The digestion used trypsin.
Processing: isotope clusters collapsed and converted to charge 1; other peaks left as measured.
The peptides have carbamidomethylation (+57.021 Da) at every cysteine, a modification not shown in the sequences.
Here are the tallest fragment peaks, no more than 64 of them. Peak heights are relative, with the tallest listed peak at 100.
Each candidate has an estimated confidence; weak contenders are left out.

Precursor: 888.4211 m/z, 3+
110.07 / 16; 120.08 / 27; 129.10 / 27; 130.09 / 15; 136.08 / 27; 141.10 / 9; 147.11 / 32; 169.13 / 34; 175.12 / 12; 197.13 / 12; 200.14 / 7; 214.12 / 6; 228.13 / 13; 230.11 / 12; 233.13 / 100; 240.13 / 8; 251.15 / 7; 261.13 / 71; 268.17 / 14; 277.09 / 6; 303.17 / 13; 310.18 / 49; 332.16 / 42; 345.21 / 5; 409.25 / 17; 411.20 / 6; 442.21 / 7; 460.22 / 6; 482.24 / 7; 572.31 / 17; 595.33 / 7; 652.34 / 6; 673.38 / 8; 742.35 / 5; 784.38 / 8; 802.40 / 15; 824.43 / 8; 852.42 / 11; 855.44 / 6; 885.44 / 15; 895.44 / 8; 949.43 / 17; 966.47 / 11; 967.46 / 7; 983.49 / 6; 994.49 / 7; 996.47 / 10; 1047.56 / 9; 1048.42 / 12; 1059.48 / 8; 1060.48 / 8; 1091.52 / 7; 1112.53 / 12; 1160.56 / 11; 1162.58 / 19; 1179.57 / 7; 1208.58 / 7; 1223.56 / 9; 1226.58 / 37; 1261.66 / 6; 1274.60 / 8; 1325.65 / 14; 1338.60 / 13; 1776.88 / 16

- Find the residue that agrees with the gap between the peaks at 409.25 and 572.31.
  For a gap of 163.06, the match is tyrosine (Y), with residue mass 163.06.

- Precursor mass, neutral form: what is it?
  2662.241 Da, found by subtracting 1.00728 from the m/z and multiplying the difference by 3.

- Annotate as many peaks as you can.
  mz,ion
147.11,y1
310.18,y2
409.25,y3
572.31,y4
802.40,y6
949.43,y7
1338.60,y10
261.13,b2
332.16,b3
742.35,b7
855.44,b8
983.49,b10
1112.53,b11
1226.58,b12
1325.65,b13
129.10,y1-H2O
130.09,y1-NH3
885.44,y7-CH4SO
1059.48,y8-H2O
1160.56,y9-CH4SO
1274.60,y10-CH4SO
197.13,b2-CH4SO
268.17,b3-CH4SO
1162.58,b12-CH4SO
1208.58,b12-H2O
1261.66,b13-CH4SO
233.13,a2
214.12,internal NV
251.15,internal HL
277.09,internal M(+15.99)E
411.20,internal ATTH
110.07,Imm-H
120.08,Imm-F
136.08,Imm-Y
1060.48,y8-H2O M+1

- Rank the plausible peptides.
  M(+15.99)LAATTHLGAENVNFQM(+15.99)ETYVYK (very high)

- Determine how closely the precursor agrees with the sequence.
  Against the calculated m/z of 888.4209, the error is +0.3 ppm.